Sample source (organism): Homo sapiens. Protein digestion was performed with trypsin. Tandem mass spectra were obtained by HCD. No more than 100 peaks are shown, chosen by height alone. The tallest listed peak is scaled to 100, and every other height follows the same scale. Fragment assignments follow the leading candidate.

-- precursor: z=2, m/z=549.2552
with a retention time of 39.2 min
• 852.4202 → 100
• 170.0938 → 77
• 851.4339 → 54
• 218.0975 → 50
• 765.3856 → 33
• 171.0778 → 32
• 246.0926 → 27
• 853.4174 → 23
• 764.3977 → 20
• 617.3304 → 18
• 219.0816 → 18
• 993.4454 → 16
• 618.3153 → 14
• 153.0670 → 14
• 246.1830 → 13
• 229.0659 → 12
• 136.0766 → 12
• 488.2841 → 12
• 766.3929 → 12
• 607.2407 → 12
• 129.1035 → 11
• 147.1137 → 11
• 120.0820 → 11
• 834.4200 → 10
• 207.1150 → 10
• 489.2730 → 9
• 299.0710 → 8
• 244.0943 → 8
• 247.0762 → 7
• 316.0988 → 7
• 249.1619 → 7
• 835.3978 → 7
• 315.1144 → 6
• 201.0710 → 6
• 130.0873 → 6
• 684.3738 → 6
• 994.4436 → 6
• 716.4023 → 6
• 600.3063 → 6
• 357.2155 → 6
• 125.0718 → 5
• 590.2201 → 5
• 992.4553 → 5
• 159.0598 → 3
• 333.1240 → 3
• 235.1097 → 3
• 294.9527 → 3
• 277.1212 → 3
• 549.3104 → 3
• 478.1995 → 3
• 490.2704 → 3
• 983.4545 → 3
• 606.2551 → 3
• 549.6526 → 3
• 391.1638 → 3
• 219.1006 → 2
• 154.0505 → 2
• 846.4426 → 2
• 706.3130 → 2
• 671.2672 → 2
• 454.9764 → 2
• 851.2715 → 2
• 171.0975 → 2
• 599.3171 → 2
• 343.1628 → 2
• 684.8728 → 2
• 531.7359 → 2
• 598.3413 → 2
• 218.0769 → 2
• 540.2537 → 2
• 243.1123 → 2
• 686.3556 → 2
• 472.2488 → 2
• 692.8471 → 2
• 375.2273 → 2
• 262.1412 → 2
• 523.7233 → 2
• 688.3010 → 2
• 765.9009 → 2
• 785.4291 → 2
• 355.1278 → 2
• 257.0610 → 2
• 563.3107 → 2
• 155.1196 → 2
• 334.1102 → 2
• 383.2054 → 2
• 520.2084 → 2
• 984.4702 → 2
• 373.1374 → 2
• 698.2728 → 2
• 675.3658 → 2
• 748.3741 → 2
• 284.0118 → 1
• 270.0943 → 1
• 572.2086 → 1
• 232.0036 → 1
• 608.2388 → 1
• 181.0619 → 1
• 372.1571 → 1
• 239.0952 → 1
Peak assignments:
- 147.1137: y1 +K
- 246.1830: y2 +V
- 375.2273: y3 +Q[Deamidated]
- 489.2730: y4 +N
- 618.3153: y5 +E
- 765.3856: y6 +F
- 852.4202: y7 +S
- 983.4545: y8 +M
- 246.0926: b2 +NM
- 333.1240: b3 +S
- 129.1035: y1-H2O
- 130.0873: y1-NH3
- 357.2155: y3-H2O
- 472.2488: y4-NH3
- 600.3063: y5-H2O
- 835.3978: y7-NH3
- 229.0659: b2-NH3
- 315.1144: b3-H2O
- 316.0988: b3-NH3
- 218.0975: a2
- 540.2537: parent-H2O^2
- 343.1628: internal NQ[Deamidated]V
- 355.1278: internal ENQ[Deamidated]-H2O
- 373.1374: internal ENQ[Deamidated]
- 391.1638: internal FEN
- 478.1995: internal SFEN
- 520.2084: internal FENQ[Deamidated]
- 120.0820: imm F
- 219.1006: a2 13C
- 766.3929: y6 13C
- 853.4174: y7 13C
Peptide call: NMSFENQ[Deamidated]VK (90%) or NMSFEN[Deamidated]QVK (10%)
Theoretical neutral mass: 1096.4859 Da
Precursor mass error: +9.0 ppm
Share of listed intensity explained: 46%
Species: Homo sapiens
Measured neutral mass: 1096.496 Da
Order not shown by the fragments: none